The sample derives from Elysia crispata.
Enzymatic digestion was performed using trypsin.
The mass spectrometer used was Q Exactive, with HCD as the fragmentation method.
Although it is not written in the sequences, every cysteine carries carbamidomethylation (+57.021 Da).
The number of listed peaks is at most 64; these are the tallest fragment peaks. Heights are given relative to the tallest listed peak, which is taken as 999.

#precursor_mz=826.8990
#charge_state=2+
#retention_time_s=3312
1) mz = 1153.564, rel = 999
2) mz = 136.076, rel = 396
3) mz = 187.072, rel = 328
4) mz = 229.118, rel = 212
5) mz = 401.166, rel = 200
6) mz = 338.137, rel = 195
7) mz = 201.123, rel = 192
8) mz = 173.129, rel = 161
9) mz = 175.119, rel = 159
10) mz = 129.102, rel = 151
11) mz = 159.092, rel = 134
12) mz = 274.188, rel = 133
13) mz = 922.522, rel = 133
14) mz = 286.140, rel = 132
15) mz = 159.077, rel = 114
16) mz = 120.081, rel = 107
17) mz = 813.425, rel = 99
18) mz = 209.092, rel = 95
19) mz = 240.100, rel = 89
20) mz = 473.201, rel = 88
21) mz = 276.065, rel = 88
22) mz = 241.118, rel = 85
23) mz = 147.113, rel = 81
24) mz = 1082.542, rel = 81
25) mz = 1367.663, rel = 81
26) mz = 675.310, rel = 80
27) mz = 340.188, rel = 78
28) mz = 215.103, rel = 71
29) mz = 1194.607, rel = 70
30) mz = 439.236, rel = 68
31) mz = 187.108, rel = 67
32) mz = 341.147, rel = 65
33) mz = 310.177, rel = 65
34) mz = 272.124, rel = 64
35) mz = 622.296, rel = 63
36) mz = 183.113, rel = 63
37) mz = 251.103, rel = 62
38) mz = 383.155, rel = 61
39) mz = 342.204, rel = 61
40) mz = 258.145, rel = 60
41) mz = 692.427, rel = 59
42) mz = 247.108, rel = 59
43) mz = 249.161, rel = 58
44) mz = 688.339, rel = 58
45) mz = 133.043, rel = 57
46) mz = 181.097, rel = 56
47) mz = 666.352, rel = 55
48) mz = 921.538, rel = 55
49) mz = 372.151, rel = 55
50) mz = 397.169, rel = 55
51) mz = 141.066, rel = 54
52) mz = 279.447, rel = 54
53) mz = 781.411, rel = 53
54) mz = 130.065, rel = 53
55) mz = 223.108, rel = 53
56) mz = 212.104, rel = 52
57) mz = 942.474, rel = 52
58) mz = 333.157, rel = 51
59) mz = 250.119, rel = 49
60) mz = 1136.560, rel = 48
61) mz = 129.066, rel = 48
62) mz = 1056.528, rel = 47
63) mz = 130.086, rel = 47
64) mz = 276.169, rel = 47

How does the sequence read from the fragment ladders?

In neutral form, the 2+ precursor at m/z 826.8990 has a mass of 1651.783 Da.

y ladder, read from the C-terminal end, beginning with water plus a proton (19.018):
y1 175.119: +156.101 = R
y2 276.169: +101.050 = T
y3 439.236: +163.067 = Y
y5 666.352: +227.116 = a gap that fits L/I + N, or Q + V (order open)
y6 813.425: +147.073 = F
y7 942.474: +129.049 = E
y8 1056.528: +114.054 = N
y9 1153.564: +97.036 = P
y11 1367.663: +214.099 = a gap that fits D + V (order open)
What is left from the last y ion to MH+: 285.13 = a gap that fits E + R (order open)

b series, read from the N-terminus, beginning at a proton (1.007):
b 187.072: +186.065 = a gap that fits W, or A + D, or E + G (order open)
b 286.140: +99.068 = V
b 401.166: +115.026 = D

b 401.166 plus y 1153.564 differs from the neutral mass plus two protons by 99.07 = V

What the steps support is (186.065 Da)VDVPNEF(227.116 Da)YTR; they leave the rest open.

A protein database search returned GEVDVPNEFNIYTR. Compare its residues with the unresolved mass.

186.065 = GE (calculated 186.064)
227.116 = NI (calculated 227.127)
The whole peptide comes to 1651.784 Da, against 1651.783 measured.

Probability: 99%
Fragment annotation: 120.08: Imm-F, 136.08: Imm-Y, 159.08: a2, 175.12: y1, 187.07: b2, 187.11: int VD-CO, 201.12: int EV-CO, 212.10: int PN, 215.10: int VD, 229.12: int EV, 258.15: a3, 276.17: y2, 286.14: b3, 341.15: int PNE, 383.16: b4-H2O, 401.17: b4, 439.24: y3, 666.35: y5, 813.43: y6, 942.47: y7, 1056.53: y8, 1136.56: y9-NH3, 1153.56: y9, 1367.66: y11